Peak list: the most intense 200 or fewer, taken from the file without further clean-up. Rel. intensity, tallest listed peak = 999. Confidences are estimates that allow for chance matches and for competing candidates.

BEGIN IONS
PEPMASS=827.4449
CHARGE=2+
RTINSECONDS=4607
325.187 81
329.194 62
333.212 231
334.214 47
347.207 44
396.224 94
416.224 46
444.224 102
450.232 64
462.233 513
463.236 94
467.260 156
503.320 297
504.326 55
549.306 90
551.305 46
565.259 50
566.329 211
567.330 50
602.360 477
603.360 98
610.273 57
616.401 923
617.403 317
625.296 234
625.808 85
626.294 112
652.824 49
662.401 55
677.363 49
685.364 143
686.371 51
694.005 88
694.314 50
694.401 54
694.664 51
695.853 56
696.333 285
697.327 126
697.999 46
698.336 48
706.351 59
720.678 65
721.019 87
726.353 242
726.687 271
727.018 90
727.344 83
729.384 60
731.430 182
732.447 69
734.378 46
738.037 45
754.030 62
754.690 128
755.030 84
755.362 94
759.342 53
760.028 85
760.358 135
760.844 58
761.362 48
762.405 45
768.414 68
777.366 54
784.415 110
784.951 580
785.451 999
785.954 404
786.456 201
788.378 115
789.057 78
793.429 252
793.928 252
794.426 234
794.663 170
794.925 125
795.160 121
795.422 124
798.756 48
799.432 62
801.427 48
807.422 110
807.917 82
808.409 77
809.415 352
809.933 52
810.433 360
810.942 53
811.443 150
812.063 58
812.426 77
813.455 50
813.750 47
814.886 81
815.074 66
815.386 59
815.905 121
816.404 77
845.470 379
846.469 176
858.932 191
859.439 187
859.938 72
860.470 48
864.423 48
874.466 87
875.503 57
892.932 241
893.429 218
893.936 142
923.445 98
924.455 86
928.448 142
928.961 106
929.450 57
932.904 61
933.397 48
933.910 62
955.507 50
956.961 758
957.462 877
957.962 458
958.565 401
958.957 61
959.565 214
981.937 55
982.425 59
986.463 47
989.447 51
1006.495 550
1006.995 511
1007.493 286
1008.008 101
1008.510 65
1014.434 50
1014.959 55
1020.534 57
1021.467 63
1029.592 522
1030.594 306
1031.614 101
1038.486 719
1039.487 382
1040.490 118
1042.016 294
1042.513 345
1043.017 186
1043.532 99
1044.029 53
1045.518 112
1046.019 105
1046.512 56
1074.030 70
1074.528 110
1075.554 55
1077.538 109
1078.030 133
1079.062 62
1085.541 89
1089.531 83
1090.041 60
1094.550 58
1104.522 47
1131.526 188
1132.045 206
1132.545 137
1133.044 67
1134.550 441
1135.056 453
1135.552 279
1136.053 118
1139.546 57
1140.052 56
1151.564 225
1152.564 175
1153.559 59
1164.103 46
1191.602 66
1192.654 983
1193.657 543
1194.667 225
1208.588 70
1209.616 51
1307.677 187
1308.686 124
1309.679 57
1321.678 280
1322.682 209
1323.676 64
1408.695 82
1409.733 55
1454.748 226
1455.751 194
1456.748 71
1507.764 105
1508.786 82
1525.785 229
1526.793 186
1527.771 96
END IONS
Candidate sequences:
* KAFDYALNDIGISVK 99%
Elemental formula: C76H120N18O23; Theoretical neutral mass: 1652.8774 Da; Matched intensity: 38%; Bonds covered: 14 of 14; Residues whose order the peaks leave open: none
Fragment annotation: 329.19 is b3-H2O | 333.21 is y3 | 334.21 is y3 isotope | 347.21 is b3 | 444.22 is b4-H2O | 462.23 is b4 | 463.24 is b4 isotope | 503.32 is y5 | 504.33 is y5 isotope | 616.40 is y6 | 617.40 is y6 isotope | 625.30 is b5 | 626.29 is b5 isotope | 652.82 is b12-NH3 2+ | 695.85 is b13-H2O 2+ | 696.33 is b6 | 731.43 is y7 | 809.42 is b7 | 845.47 is y8 | 846.47 is y8 isotope | 958.57 is y9 | 959.57 is y9 isotope | 1021.47 is b9-NH3 | 1029.59 is y10 | 1030.59 is y10 isotope | 1038.49 is b9 | 1039.49 is b9 isotope | 1040.49 is b9 2nd isotope | 1134.55 is b10-NH3 | 1135.55 is b10-NH3 isotope | 1151.56 is b10 | 1152.56 is b10 isotope | 1153.56 is b10 2nd isotope | 1192.65 is y11 | 1193.66 is y11 isotope | 1194.67 is y11 2nd isotope | 1208.59 is b11 | 1307.68 is y12 | 1308.69 is y12 isotope | 1309.68 is y12 2nd isotope | 1321.68 is b12 | 1322.68 is b12 isotope | 1323.68 is b12 2nd isotope | 1408.70 is b13 | 1454.75 is y13 | 1455.75 is y13 isotope | 1456.75 is y13 2nd isotope | 1507.76 is b14 | 1525.79 is y14 | 1526.79 is y14 isotope

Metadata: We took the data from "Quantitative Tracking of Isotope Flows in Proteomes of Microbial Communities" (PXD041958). Sample conditions: organism: acid mine drainage microbial community; material: biofilm; time: time point 0; setting: laboratory bioreactor, 40 °C, aerobic. For digestion, trypsin was used. Recorded with CID fragmentation (instrument: LTQ Orbitrap Velos).